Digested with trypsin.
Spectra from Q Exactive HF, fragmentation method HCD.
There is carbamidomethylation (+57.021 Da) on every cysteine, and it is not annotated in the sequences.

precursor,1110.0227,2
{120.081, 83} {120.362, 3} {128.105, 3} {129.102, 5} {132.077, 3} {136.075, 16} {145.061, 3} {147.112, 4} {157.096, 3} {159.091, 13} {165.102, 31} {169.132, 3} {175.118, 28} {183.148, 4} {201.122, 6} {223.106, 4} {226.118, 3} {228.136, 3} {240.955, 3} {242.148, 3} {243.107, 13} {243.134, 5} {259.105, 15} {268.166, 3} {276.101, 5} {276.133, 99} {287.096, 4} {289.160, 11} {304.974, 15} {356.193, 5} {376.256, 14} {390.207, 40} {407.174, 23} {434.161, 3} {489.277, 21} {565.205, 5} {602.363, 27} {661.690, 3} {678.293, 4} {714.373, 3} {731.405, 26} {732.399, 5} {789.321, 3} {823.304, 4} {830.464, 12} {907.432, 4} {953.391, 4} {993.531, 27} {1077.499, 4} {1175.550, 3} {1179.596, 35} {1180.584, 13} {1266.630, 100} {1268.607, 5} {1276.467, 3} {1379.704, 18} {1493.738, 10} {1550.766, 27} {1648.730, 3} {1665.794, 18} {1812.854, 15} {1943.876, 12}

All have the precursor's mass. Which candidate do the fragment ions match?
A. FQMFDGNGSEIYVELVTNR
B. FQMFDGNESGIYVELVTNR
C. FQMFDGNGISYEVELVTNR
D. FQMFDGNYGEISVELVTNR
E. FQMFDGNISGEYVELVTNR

E, sequence FQMFDGNISGEYVELVTNR. Match counts for b and y ions: 15 for A, 15 for B, 14 for C, 14 for D and 17 for E.

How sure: 0.99
Labelled peaks: 120.081 = immonium F, 136.075 = immonium Y, 145.061 = SG internal, 175.118 = y1, 201.122 = IS internal, 243.134 = EL internal, 259.105 = b2-NH3, 276.133 = b2, 287.096 = DGN internal, 289.160 = y2, 390.207 = y3, 407.174 = b3, 489.277 = y4, 602.363 = y5, 714.373 = y6-NH3, 731.405 = y6, 823.304 = b7-NH3, 830.464 = y7, 993.531 = y8, 1179.596 = y10, 1266.630 = y11, 1379.704 = y12, 1493.738 = y13, 1550.766 = y14, 1665.794 = y15, 1812.854 = y16, 1943.876 = y17